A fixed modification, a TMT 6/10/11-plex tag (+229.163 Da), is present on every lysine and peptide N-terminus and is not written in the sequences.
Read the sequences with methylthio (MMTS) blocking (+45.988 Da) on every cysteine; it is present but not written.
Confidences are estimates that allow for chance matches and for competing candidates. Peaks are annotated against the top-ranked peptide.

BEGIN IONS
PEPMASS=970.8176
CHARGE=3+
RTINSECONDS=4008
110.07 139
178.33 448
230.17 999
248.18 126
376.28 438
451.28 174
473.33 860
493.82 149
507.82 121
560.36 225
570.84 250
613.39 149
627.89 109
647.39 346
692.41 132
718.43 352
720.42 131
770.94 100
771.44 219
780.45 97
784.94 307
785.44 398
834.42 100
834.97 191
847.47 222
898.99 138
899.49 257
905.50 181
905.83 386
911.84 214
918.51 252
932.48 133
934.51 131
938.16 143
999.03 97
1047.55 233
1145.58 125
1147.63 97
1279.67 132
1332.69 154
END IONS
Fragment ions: y1 +K = 376.28, y2 +P = 473.33, y3 +S = 560.36, y4 +S = 647.39, y5 +A = 718.43, y6 +E = 847.47, y7 +A = 918.51, y8 +E = 1047.55, y11 +GEV = 1332.69, b5-H3PO4^2 = 451.28, b6-H3PO4^2 = 507.82, prec-H3PO4^3 = 938.16, cleaved tag = 230.17
Proposed sequence: SSKAS[+79.9663]LGS[+79.9663]LEGEVEAEASSPK (0.40) or SS[+79.9663]KASLGS[+79.9663]LEGEVEAEASSPK (0.30) or S[+79.9663]SKASLGS[+79.9663]LEGEVEAEASSPK (0.30)
Precursor neutral mass: 2909.431 Da

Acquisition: Taxonomy: Mus musculus. Sample conditions: strain: C57BL/6J; material: quadriceps muscle; extract: TiO2 phosphopeptide enrichment (acetyl-lysine flow-through); sex: female; mixed groups: young, aged, aged + Corylin, pooled reference. The proteins were cleaved with trypsin. Run on Orbitrap Fusion Lumos.